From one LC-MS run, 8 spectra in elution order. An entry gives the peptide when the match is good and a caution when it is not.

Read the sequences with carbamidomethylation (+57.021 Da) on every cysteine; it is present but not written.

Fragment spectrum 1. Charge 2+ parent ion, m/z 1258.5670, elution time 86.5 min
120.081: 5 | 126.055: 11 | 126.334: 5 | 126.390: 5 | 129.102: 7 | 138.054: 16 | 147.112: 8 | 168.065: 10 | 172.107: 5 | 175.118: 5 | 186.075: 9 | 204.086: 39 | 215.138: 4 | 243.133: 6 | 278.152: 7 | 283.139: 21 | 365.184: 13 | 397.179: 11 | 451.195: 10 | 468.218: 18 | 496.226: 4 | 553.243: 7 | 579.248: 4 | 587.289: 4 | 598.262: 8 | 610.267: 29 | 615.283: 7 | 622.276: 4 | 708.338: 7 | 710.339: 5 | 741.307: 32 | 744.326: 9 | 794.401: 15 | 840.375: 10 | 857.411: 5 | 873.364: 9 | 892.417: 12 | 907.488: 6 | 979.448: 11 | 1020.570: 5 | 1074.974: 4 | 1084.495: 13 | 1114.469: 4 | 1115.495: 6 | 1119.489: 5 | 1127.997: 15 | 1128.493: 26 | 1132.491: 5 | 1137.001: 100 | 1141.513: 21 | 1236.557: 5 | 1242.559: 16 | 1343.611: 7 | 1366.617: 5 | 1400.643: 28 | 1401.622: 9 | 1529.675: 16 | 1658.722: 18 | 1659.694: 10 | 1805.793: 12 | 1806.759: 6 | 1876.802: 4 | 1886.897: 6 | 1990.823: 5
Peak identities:
y1 147.112
y2 278.152
y3 365.184
y4 496.226
y5 553.243
y6 610.267
y7 741.307
y8 840.375
y10 1084.495
y11 1141.513
y12 1242.559
y13 1343.611
y14 1400.643
y15 1529.675
y16 1658.722
y17 1805.793
y18 1876.802
y22²⁺ 1137.001
b2 243.133
b7 710.339
b8 857.411
b10 1115.495
y1-H2O 129.102
y22-H2O²⁺ 1127.997
y22-NH3²⁺ 1128.493
b6-NH3 622.276
a2 215.138
internal-PGQ 283.139
internal-PGQN 397.179
internal-PGQNA 468.218
internal-PGQNAF 615.283
imm F 120.081
Candidate: LEPGQNAFEEGTTGPFVMGGMSMK at M+1 [secure, 99%]
Elemental formula: C108H167N27O36S3

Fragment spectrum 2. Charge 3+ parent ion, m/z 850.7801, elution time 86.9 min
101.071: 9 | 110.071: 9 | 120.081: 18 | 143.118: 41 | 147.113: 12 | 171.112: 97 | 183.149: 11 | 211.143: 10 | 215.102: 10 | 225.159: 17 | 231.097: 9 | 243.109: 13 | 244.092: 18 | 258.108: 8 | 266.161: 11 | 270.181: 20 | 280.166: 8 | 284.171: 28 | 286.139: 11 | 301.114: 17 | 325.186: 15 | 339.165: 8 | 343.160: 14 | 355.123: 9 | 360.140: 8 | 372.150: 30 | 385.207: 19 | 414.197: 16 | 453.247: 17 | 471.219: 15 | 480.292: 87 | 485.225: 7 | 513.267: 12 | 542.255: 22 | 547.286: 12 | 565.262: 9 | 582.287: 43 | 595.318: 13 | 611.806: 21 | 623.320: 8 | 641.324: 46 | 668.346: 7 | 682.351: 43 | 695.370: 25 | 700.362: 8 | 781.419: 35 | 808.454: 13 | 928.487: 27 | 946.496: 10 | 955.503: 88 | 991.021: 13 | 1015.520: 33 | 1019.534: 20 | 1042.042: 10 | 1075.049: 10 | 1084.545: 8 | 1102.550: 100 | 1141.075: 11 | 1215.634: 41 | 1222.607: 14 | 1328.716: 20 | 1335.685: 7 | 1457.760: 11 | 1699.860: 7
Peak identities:
y1 147.113
y2 284.171
y4 480.292
y5 595.318
y6 682.351
y7 781.419
y8 928.487
y9 1015.520
y10 1102.550
y11 1215.634
y12 1328.716
y13 1457.760
y15 1699.860
y17²⁺ 955.503
y18²⁺ 991.021
y19²⁺ 1019.534
y21²⁺ 1141.075
b2 171.112
b3 270.181
b4 385.207
b5 513.267
b7 641.324
b12 1222.607
b13 1335.685
y2-H2O 266.161
y10-H2O 1084.545
y17-H2O²⁺ 946.496
y20-NH3²⁺ 1075.049
a2 143.118
internal-PI-CO 183.149
internal-PI 211.143
internal-VD 215.102
internal-NQ 243.109
internal-DQ 244.092
internal-QE 258.108
internal-AVD 286.139
internal-DQG 301.114
internal-PIN 325.186
internal-VDQ 343.160
internal-NQE 372.150
internal-AVDQ 414.197
internal-PINQ 453.247
internal-PINQE 582.287
internal-PINQEL 695.370
imm Q 101.071
imm H 110.071
imm F 120.081
Candidate: VAVDQGAPINQELISSFVSDPVHK [secure, 99%]
Elemental formula: C113H180N30O37

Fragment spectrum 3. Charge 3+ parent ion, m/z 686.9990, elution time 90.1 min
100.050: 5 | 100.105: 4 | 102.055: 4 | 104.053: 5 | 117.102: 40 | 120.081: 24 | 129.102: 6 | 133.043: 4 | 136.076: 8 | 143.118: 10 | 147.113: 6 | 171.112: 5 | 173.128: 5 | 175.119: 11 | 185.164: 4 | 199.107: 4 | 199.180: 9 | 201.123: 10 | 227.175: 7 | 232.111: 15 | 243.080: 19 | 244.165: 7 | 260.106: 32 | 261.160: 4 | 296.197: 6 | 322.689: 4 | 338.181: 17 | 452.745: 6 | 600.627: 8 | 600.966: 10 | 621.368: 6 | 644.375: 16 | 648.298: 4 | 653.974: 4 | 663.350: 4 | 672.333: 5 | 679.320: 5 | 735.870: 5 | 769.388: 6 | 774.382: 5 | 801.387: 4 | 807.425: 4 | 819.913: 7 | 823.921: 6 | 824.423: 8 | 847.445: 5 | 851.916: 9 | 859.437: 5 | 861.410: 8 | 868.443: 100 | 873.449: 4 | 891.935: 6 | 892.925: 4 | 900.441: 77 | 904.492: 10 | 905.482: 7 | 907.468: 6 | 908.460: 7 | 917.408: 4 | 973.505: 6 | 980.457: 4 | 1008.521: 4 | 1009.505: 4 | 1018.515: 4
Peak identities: none
Candidate: no peptide assigned

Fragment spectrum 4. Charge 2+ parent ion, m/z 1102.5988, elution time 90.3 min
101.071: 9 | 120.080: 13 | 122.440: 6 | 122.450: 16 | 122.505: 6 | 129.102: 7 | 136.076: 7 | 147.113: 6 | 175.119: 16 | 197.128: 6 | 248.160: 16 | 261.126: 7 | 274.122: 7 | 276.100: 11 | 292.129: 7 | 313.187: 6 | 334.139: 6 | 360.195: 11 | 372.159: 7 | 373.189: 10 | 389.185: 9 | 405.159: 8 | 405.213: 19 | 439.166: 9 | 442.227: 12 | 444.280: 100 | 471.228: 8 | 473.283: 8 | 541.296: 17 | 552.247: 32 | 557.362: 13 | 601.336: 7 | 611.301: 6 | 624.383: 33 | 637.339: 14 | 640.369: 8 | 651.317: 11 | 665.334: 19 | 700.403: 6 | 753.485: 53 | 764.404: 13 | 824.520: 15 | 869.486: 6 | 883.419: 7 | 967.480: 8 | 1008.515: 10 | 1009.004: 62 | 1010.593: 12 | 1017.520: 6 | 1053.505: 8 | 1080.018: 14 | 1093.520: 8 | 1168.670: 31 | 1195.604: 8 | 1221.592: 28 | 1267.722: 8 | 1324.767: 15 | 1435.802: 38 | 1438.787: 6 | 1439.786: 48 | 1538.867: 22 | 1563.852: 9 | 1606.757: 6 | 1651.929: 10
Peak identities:
y1 147.113
y2 248.160
y4 444.280
y5 557.362
y7 753.485
y8 824.520
y9 1010.593
y11 1168.670
y12 1267.722
y13 1324.767
y14 1439.786
y15 1538.867
y16 1651.929
b3 405.213
b4 552.247
b5 665.334
b6 764.404
y1-H2O 129.102
b5-CH4SO 601.336
b6-CH4SO 700.403
b9-H2O 1017.520
a5 637.339
internal-PV 197.128
internal-M(ox)L 261.126
internal-QM(ox) 276.100
internal-YQ 292.129
internal-M(ox)LV 360.195
internal-QM(ox)L 389.185
internal-YQM(ox) 439.166
imm Q 101.071
imm Y 136.076
Candidate: IYQM(ox)LVN(deam)GVGTWAPVLPVTK at M+1 [probable, 90%]
Elemental formula: C103H163N23O28S

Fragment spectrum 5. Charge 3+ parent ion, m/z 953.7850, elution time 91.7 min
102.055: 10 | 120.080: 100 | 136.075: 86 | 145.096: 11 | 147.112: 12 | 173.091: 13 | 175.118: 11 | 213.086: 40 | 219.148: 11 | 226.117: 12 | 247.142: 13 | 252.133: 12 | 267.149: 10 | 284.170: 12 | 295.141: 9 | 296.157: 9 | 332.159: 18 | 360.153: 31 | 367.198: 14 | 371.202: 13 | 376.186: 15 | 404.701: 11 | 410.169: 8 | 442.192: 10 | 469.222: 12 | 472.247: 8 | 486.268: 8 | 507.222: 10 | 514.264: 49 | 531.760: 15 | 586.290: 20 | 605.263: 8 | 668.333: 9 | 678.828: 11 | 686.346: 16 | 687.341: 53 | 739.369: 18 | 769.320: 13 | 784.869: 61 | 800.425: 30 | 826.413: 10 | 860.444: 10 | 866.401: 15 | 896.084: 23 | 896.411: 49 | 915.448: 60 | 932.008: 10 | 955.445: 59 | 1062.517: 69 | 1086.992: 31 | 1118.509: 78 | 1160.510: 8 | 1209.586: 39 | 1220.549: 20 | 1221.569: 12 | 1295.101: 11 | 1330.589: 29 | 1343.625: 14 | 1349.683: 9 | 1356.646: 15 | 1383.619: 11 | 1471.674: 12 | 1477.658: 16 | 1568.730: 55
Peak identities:
y1 147.112
y2 284.170
y3 371.202
y4 472.247
y5 586.290
y6 687.341
y7 800.425
y8 915.448
y9 1062.517
y9²⁺ 531.760
y10 1209.586
y11 1356.646
y11²⁺ 678.828
y12 1471.674
y13 1568.730
y13²⁺ 784.869
y14²⁺ 866.401
y18²⁺ 1086.992
y19²⁺ 1160.510
y22²⁺ 1295.101
y23²⁺ 1343.625
y23³⁺ 896.084
b2 173.091
b4 367.198
b7 686.346
b3-H2O 252.133
b7-H2O 668.333
a2 145.096
internal-PD 213.086
internal-PQ 226.117
internal-FF-CO 267.149
internal-FF 295.141
internal-TPP 296.157
internal-PDF 360.153
internal-FDI 376.186
internal-DFF 410.169
internal-PQSE 442.192
internal-PDFF 507.222
internal-PPTAF 514.264
internal-PDFFFD 769.320
imm E 102.055
imm F 120.080
imm Y 136.075
y23³⁺ iso1 896.411
Candidate: ATPPTAFPQSEYPDFFFDITNTSHK at M+1 [secure, 99%]
Elemental formula: C133H184N30O41

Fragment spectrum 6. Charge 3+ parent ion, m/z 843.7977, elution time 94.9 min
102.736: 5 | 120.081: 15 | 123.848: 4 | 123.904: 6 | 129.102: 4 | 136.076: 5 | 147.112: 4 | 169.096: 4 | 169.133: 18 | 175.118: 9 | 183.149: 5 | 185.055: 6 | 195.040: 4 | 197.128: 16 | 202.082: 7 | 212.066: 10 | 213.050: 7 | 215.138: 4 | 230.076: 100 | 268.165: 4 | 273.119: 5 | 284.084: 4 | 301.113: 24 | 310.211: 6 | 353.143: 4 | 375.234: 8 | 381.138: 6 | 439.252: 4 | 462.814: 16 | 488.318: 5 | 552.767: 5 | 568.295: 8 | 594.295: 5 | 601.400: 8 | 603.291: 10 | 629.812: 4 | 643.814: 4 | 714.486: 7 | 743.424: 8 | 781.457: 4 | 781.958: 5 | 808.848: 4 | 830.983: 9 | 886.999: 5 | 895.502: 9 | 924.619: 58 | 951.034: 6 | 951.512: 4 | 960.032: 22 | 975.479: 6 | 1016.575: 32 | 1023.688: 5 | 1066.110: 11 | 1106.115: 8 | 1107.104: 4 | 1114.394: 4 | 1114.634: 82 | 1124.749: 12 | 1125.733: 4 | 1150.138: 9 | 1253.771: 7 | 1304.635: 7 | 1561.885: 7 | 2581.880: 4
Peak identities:
y1 175.118
y3 375.234
y4 488.318
y5 601.400
y6 714.486
y8 924.619
y8²⁺ 462.814
y9 1023.688
y10 1124.749
y11 1253.771
y14 1561.885
y14²⁺ 781.457
y15²⁺ 830.983
y16²⁺ 895.502
y17²⁺ 960.032
y18²⁺ 1016.575
y19²⁺ 1066.110
y20²⁺ 1114.634
y20³⁺ 743.424
y21²⁺ 1150.138
b2 230.076
b3 301.113
y16-NH3²⁺ 886.999
y17-H2O²⁺ 951.034
y17-NH3²⁺ 951.512
y20-NH3²⁺ 1106.115
b2-H2O 212.066
b2-NH3 213.050
b3-NH3 284.084
b4-NH3 381.138
a2 202.082
a3 273.119
internal-AP 169.096
internal-PV-CO 169.133
internal-PV 197.128
internal-APV 268.165
internal-PVL 310.211
internal-PVLE 439.252
internal-PVLEE 568.295
y14²⁺ iso1 781.958
Candidate: DNAPVLEEVGNHETVPILLIVTR at M+1 [secure, 99%]
Elemental formula: C112H186N30O36

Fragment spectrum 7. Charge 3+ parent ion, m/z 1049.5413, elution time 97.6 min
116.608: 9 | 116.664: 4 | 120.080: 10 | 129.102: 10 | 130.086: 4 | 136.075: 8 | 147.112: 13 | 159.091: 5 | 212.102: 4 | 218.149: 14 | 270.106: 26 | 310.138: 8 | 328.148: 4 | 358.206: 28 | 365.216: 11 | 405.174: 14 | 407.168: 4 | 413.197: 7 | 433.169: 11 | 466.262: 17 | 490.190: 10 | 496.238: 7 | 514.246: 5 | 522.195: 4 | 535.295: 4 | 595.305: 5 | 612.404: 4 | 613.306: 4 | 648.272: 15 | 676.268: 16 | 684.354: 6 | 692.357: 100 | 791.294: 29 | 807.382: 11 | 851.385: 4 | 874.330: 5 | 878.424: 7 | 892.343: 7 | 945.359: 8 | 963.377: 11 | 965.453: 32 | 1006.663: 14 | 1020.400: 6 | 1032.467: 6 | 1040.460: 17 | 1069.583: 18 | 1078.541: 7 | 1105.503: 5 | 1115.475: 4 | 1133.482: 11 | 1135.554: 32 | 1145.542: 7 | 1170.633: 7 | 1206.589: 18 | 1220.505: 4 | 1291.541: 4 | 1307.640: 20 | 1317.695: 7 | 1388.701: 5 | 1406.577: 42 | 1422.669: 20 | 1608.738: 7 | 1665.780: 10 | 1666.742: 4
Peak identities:
y1 147.112
y3 358.206
y10 1069.583
y10²⁺ 535.295
y11 1170.633
y12 1317.695
b8 1032.467
b9 1145.542
y1-H2O 129.102
y1-NH3 130.086
imm F 120.080
imm Y 136.075
Candidate: YSINYYEVIPLSDTVAFTPTITDAIPNK at M+1 [probable, 90%]
Elemental formula: C146H221N31O46

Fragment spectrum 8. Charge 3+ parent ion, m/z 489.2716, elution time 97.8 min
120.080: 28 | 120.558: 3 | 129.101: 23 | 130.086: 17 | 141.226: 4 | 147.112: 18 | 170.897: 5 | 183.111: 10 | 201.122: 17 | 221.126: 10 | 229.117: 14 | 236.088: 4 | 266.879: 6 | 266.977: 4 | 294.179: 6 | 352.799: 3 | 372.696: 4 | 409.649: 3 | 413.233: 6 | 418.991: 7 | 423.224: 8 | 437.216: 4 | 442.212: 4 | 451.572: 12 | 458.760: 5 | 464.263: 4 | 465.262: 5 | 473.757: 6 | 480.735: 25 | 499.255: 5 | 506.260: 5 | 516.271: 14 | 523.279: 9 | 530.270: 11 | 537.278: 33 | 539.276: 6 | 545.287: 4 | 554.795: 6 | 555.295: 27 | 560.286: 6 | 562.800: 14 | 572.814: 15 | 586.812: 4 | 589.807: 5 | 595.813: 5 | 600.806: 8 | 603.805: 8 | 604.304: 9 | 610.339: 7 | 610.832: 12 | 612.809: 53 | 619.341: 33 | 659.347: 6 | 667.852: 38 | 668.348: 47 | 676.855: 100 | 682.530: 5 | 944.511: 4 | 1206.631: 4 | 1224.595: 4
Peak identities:
y1 147.112
y2 294.179
y9²⁺ 506.260
y10²⁺ 562.800
y11²⁺ 619.341
y11³⁺ 413.233
y12²⁺ 676.855
y12³⁺ 451.572
b2 229.117
y1-H2O 129.101
y1-NH3 130.086
y11-H2O²⁺ 610.339
y11-NH3²⁺ 610.832
y12-H2O²⁺ 667.852
y12-NH3²⁺ 668.348
a2 201.122
imm F 120.080
Candidate: IDLIALPLGEVFK + a calcium ion in place of two protons (+37.947 Da) (site open) [probable, 90%]

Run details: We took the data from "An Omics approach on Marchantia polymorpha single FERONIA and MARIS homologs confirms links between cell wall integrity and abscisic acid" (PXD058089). The analysed material came from Marchantia polymorpha. Experimental condition: run type: fraction series; material: thallus with rhizoids; pooled conditions: Tak-1, Tak-2, Mpfer-1, Mpmri-1; extract: strong cation exchange fractionation; fraction: SCX fraction 7. The proteins underwent trypsin digestion. Spectra were acquired by HCD fragmentation; the instrument was Q Exactive Plus.